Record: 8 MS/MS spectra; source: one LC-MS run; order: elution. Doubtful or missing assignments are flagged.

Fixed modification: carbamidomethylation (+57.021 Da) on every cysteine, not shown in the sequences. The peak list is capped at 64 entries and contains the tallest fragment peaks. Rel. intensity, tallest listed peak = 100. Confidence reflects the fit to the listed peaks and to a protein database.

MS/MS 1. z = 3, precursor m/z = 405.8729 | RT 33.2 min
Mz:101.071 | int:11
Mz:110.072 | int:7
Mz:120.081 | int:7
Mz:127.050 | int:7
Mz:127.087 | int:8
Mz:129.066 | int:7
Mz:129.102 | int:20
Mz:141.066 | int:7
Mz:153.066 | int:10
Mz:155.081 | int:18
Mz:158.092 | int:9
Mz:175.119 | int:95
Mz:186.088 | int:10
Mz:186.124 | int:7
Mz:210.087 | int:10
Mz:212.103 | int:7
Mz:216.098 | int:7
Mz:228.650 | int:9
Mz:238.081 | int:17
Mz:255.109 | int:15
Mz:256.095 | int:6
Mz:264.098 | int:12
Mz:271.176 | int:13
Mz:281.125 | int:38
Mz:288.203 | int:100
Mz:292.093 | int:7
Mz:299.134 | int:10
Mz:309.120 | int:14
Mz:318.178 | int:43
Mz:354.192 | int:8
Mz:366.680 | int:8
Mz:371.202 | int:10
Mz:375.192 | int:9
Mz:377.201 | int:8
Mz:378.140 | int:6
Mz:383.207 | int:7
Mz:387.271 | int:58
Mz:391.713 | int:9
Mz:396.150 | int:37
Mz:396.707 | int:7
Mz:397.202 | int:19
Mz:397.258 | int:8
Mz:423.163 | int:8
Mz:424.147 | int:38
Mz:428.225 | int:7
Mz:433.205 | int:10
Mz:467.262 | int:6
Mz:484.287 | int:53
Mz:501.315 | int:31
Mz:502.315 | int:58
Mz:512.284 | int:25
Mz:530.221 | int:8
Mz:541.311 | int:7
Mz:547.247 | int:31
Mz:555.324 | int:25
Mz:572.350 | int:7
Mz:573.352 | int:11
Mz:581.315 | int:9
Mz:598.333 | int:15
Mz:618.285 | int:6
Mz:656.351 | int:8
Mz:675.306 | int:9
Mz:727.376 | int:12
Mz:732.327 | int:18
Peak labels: 158.092 y1-NH3, 175.119 y1, 186.088 GGA internal, 186.124 b2, 318.178 y2, 371.202 b5, 383.207 b10-H2O(2+), 433.205 y3, 467.262 b6-NH3, 484.287 b6, 530.221 y4-NH3, 541.311 b7, 547.247 y4, 598.333 b8, 618.285 y5, 675.306 y6, 732.327 y7
Putative peptide: GKGGALGGANDE(me)R (90%)
PTMs: methylation on E12 | Formula: C48H82N18O19 | Protein: Mitochondrial inner membrane m-AAA protease component YTA10 (AFG3, P39925)

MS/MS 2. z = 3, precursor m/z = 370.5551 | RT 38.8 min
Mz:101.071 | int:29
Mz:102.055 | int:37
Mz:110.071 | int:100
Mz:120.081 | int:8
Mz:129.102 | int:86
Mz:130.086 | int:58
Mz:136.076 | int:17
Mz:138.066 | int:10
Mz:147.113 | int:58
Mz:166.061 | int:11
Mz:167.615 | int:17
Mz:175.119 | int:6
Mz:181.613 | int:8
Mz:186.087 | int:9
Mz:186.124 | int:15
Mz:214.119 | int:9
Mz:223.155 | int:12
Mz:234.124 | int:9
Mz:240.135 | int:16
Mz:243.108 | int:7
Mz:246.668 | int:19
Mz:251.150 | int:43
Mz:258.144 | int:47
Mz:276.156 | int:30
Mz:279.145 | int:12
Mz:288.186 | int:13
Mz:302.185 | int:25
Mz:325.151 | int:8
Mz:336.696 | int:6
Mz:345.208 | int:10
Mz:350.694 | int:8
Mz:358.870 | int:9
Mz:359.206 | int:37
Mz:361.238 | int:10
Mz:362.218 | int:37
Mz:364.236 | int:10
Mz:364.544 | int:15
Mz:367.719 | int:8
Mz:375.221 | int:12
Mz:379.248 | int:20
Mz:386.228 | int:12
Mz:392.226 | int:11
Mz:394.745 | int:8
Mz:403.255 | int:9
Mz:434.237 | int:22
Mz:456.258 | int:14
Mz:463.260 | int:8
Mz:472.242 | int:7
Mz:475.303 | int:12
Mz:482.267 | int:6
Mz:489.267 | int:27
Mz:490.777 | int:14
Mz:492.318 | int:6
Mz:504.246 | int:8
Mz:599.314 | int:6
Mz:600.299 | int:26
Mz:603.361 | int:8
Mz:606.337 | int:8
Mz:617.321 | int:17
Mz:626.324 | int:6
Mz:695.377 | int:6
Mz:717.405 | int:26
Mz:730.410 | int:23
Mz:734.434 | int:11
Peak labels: 101.071 imm(Q), 102.055 imm(E), 110.071 imm(H), 129.102 y1-H2O, 130.086 y1-NH3, 147.113 y1, 181.613 b3-NH3(2+), 186.124 NV-CO internal, 214.119 NV internal, 223.155 LH-CO internal, 243.108 QN internal, 246.668 b4(2+), 251.150 LH internal, 258.144 y2-H2O, 276.156 y2, 302.185 b5-NH3(2+), 359.206 b6-NH3(2+), 361.238 b3-H2O, 362.218 b3-NH3, 364.236 LHL internal, 364.544 precursor-NH3(3+), 367.719 b6(2+), 375.221 y3, 379.248 b3, 434.237 y7(2+), 472.242 y4-NH3, 475.303 b4-NH3, 482.267 y8-NH3(2+), 489.267 y4, 490.777 y8(2+), 599.314 y5-H2O, 600.299 y5-NH3, 603.361 b5-NH3, 617.321 y5, 717.405 b6-NH3, 730.410 y6, 734.434 b6
Putative peptide: KLHLQNVEK via the M+1 peak (99%)
PTMs: none | Formula: C49H85N15O14 | Protein: Mitochondrial inner membrane i-AAA protease supercomplex subunit MGR1 (MGR1, P25573)

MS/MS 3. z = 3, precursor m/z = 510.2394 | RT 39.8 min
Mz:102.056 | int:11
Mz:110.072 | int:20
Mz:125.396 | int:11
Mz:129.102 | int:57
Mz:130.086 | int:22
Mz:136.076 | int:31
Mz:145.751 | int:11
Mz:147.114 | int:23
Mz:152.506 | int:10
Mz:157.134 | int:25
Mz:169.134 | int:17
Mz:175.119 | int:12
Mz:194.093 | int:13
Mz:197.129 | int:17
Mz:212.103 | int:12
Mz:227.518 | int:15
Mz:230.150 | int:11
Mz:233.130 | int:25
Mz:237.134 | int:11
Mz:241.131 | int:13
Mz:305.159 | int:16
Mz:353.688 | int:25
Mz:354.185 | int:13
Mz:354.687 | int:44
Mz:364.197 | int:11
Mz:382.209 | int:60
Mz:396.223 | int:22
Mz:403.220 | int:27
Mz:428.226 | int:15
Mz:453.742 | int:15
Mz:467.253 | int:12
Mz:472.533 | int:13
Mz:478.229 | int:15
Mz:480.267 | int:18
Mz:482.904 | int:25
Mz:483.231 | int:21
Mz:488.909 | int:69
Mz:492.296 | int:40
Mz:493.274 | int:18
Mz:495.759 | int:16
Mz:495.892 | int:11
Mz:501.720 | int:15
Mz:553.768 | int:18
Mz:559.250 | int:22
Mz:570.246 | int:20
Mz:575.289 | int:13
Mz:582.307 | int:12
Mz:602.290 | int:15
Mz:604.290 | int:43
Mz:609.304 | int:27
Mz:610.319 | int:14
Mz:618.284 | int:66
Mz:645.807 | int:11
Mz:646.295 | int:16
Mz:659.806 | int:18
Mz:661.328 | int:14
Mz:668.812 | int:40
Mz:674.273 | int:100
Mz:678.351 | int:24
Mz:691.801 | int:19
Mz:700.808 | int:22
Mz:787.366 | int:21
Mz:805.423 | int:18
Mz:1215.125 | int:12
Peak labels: 102.056 imm(E), 129.102 y1-H2O, 130.086 y1-NH3, 136.076 imm(Y), 147.114 y1, 212.103 y3(2+), 230.150 y2-CH4SO, 241.131 b2-NH3, 396.223 y6-CH4SO(2+), 428.226 y6(2+), 488.909 precursor-CH4SO(3+), 553.768 b9(2+), 559.250 b5, 618.284 b10(2+), 674.273 b6, 691.801 b11(2+), 787.366 b7
Putative peptide: TREGN(deam)DLYREM(ox)K (95%)
PTMs: deamidation on N5 and oxidation on M11 | Formula: C62H101N19O24S | Protein: ATP synthase subunit beta, mitochondrial (ATP2, P00830)

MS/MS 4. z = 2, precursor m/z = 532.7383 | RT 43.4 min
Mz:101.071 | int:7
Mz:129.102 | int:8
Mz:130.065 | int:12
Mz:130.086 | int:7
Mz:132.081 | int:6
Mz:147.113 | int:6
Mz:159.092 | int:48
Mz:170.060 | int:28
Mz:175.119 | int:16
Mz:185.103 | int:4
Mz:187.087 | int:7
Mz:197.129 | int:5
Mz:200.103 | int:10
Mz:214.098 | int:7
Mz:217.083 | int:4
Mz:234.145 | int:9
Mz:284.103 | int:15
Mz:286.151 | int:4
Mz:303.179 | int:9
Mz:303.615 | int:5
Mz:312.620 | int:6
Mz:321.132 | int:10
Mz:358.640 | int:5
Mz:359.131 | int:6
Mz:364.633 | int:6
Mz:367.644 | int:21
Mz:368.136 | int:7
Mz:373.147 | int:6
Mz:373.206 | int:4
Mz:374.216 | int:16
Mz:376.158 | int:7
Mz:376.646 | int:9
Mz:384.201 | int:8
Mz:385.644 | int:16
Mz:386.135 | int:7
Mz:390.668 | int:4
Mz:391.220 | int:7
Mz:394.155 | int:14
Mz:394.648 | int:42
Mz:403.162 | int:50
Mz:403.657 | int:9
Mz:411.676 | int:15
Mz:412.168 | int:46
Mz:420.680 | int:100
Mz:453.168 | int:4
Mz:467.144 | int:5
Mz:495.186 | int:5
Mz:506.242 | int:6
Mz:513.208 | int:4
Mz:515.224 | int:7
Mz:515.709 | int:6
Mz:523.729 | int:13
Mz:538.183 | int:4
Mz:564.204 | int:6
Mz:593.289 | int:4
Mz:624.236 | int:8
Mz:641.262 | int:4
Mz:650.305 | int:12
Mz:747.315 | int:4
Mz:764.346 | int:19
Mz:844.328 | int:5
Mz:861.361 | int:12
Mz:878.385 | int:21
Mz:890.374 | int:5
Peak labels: none
Putative peptide: no reliable match

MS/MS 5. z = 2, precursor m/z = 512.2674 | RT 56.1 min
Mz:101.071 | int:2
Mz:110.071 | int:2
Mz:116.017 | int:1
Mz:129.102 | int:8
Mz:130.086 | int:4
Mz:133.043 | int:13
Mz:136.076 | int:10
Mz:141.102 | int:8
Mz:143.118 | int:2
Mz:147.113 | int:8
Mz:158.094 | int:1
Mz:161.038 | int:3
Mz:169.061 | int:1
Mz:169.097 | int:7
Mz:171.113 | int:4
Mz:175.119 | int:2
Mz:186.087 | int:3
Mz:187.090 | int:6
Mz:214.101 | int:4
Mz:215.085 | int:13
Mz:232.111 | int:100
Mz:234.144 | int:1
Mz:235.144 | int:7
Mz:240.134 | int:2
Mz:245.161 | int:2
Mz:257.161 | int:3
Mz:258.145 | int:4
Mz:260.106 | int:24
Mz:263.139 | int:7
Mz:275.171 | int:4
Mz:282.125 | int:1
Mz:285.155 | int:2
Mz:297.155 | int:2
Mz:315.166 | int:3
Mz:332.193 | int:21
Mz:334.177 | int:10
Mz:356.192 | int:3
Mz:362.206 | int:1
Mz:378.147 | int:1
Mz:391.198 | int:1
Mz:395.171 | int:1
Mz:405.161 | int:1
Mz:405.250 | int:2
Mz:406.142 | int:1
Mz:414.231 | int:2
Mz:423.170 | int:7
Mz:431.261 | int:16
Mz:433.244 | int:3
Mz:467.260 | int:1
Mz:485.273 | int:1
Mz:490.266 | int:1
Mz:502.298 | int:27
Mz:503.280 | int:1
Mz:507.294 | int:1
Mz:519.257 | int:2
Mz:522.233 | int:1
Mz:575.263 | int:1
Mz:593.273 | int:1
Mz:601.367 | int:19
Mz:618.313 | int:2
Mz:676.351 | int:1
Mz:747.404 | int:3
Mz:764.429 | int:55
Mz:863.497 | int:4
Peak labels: 101.071 imm(Q), 129.102 y1-H2O, 130.086 y1-NH3, 133.043 a1, 136.076 imm(Y), 143.118 VA-CO internal, 147.113 y1, 158.094 GQ-CO internal, 171.113 VA internal, 186.087 GQ internal, 232.111 a2, 235.144 VY-CO internal, 257.161 y2-H2O, 258.145 y2-NH3, 260.106 b2, 263.139 VY internal, 275.171 y2, 285.155 VGQ internal, 315.166 y3-NH3, 332.193 y3, 334.177 YVA internal, 356.192 AVGQ internal, 362.206 VYV internal, 395.171 a3, 405.161 b3-H2O, 414.231 y4-NH3, 423.170 b3, 431.261 y4, 433.244 VYVA internal, 485.273 y5-NH3, 502.298 y5, 522.233 b4, 575.263 b5-H2O, 593.273 b5, 601.367 y6, 747.404 y7-NH3, 764.429 y7, 863.497 y8
Putative peptide: CVYVAVGQK (99%)
PTMs: only the fixed ones | Formula: C45H74N12O13S | Protein: ATP synthase subunit alpha, mitochondrial (ATP1, P07251)

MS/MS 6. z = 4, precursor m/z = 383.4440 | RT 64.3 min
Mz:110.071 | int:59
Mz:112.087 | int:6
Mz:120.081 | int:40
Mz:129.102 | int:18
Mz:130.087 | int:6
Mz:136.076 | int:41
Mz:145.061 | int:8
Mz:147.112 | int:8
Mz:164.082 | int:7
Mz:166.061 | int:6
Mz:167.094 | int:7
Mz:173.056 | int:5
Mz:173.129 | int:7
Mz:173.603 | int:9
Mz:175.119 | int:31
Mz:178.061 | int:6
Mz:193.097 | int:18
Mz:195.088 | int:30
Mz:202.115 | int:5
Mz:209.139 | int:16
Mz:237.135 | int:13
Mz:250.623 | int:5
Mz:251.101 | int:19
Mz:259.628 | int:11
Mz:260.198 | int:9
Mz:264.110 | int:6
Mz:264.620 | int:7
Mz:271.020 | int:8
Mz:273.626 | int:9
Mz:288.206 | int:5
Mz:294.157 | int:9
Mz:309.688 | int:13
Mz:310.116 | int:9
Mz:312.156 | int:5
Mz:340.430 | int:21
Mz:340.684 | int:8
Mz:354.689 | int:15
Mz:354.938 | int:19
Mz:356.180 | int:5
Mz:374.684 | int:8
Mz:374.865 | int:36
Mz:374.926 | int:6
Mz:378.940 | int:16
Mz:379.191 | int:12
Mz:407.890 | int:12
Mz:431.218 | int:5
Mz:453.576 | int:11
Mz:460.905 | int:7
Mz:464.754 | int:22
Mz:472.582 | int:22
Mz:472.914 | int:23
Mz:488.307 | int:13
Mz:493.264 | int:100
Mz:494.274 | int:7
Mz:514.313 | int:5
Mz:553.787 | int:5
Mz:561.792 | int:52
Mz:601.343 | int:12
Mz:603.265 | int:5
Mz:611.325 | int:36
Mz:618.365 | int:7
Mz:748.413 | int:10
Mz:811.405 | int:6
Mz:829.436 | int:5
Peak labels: 110.071 imm(H), 112.087 imm(R-NH3), 120.081 imm(F), 136.076 imm(Y), 145.061 a2, 167.094 GH-CO internal, 173.056 b2, 175.119 y1, 195.088 GH internal, 209.139 HV-CO internal, 237.135 HV internal, 264.620 b5-H2O(2+), 273.626 b5(2+), 294.157 GHV internal, 309.688 y5(2+), 310.116 b3, 340.430 y11(4+), 354.689 y12(4+), 354.938 y12(4+) isotope, 374.865 y9(3+), 378.940 precursor-H2O(4+), 379.191 precursor-NH3(4+), 407.890 y10(3+), 431.218 GHVH internal, 453.576 y11(3+), 464.754 y7(2+), 472.582 y12(3+), 472.914 y12(3+) isotope, 493.264 y8(2+), 514.313 y4-NH3, 561.792 y9(2+), 601.343 y5-NH3, 603.265 b6, 611.325 y10(2+), 618.365 y5, 748.413 y6-NH3
Putative peptide: N(deam)GHVHGYFSSLRR (95%)
PTMs: deamidation on N1 | Formula: C67H99N23O19 | Protein: Alanine--glyoxylate aminotransferase 1 (AGX1, P43567)

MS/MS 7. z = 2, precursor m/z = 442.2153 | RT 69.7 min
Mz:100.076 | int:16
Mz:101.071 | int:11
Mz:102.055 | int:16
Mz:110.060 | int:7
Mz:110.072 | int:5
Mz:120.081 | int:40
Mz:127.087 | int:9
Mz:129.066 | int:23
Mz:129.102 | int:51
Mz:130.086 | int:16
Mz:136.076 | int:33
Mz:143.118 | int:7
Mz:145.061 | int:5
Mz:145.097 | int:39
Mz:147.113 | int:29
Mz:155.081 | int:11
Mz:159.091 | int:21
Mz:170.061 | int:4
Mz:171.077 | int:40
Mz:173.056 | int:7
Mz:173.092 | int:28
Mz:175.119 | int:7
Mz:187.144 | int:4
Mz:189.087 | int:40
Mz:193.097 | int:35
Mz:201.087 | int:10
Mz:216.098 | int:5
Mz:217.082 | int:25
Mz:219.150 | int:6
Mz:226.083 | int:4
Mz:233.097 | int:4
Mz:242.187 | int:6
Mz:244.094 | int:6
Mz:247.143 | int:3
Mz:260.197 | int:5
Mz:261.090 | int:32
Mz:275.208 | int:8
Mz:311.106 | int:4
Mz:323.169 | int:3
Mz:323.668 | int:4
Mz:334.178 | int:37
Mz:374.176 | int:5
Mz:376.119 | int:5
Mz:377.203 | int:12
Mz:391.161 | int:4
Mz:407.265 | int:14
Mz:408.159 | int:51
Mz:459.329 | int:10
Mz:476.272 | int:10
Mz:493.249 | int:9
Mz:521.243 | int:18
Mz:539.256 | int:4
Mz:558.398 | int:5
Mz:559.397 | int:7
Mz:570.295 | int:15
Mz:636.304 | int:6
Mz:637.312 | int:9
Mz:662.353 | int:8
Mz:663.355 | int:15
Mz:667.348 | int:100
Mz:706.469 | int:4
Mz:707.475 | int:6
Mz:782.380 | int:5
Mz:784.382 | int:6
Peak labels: 120.081 imm(F), 129.102 y1-H2O, 130.086 y1-NH3, 147.113 y1, 189.087 a2, 217.082 b2, 242.187 y2-H2O, 260.197 y2, 334.178 y5(2+), 376.119 DPM(diox) internal, 407.265 y3, 408.159 PM(diox)F internal, 521.243 PM(diox)FL internal, 570.295 y4, 667.348 y5, 782.380 y6
Putative peptide: TDPM(diox)FLK (90%)
PTMs: dioxidation on M4 | Formula: C39H62N8O13S | Protein: Mitochondrial escape protein 2 (YME2, P32843)

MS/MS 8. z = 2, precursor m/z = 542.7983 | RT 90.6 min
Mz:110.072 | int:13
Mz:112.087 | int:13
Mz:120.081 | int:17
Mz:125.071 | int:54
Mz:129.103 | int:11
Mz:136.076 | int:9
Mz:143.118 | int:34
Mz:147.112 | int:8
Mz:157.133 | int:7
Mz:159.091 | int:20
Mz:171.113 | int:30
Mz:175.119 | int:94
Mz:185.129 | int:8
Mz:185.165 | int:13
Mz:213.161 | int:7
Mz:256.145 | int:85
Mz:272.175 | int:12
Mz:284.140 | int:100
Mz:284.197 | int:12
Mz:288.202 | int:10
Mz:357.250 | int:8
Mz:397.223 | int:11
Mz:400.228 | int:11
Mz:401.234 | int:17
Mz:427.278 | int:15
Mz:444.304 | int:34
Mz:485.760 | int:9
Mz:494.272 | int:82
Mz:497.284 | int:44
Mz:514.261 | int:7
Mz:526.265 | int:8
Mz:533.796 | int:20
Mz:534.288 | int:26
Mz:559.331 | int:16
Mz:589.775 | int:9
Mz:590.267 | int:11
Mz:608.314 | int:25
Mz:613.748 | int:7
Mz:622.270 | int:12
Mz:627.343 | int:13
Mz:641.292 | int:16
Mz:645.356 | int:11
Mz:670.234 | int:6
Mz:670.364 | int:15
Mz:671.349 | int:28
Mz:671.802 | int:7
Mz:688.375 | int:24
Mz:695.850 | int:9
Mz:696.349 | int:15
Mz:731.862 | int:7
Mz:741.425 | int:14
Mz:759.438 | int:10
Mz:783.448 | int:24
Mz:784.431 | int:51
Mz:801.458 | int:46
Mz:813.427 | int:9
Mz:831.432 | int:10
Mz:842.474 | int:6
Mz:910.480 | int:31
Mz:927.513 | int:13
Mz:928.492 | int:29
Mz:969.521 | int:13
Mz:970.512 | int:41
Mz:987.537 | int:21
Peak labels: 112.087 imm(R-NH3), 159.091 imm(W), 175.119 y1, 256.145 a2, 284.140 b2, 397.223 b3, 401.234 y6(2+), 427.278 y3-NH3, 444.304 y3, 485.760 y7-NH3(2+), 494.272 y7(2+), 514.261 EDLR internal, 526.265 b4, 533.796 precursor-H2O(2+), 534.288 precursor-NH3(2+), 559.331 y4, 641.292 b5, 670.364 y5-H2O, 671.349 y5-NH3, 688.375 y5, 783.448 y6-H2O, 784.431 y6-NH3, 801.458 y6, 910.480 b7, 969.521 y7-H2O, 970.512 y7-NH3, 987.537 y7
Putative peptide: PWIEDLRR (98%)
PTMs: none | Formula: C49H77N15O13 | Protein: Mitochondrial escape protein 2 (YME2, P32843)

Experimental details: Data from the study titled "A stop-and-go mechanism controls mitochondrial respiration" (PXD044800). Origin (species): Saccharomyces cerevisiae. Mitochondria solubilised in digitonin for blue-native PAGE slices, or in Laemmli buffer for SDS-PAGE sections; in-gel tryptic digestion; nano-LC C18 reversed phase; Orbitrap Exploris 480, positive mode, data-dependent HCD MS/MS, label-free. Sample conditions: material: mitochondria. The proteins were cleaved with trypsin. Instrument | Orbitrap Exploris 480.